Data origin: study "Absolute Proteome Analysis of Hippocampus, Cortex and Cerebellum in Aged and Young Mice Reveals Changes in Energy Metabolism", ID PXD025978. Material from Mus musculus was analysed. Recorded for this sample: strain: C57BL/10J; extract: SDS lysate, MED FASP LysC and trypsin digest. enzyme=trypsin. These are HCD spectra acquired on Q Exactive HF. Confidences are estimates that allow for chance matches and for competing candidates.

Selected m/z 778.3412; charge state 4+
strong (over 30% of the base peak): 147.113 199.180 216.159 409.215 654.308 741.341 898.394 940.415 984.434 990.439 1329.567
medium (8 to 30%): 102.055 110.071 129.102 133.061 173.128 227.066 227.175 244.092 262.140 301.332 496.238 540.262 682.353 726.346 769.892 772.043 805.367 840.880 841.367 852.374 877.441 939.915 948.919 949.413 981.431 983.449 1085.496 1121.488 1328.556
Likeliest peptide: TVAHMWFDNQIHEADTTEDQSGTSFDK 99%
Elemental formula: C133H192N36O49S; Intensity explained: 66%; Bonds covered: 14 of 26; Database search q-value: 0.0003; From protein: Sodium/potassium-transporting ATPase subunit alpha-3 (Atp1a3, Q6PIC6); Observed mass: 3109.336 Da; Order taken from the database: T1-H4, F7-E13, T17-E18, G22-T23, S24-F25
Interpreted peaks:
Imm-E: 102.055
Imm-H: 110.071
y1-H2O: 129.102
y1: 147.113
a2: 173.128
DQ internal: 244.092
y2: 262.140
b4: 409.215
y4: 496.238
b5: 540.262
y6: 654.308
b6: 726.346
y7: 741.341
b13^2: 805.367
b14^2: 840.880
y8-NH3: 852.374
b15^2: 898.394
b16-H2O^2: 939.915
b16-NH3^2: 940.415
b16^2: 948.919
b16^2 isotope: 949.413
y9: 984.434
b17-H2O^2: 990.439
b19^2: 1121.488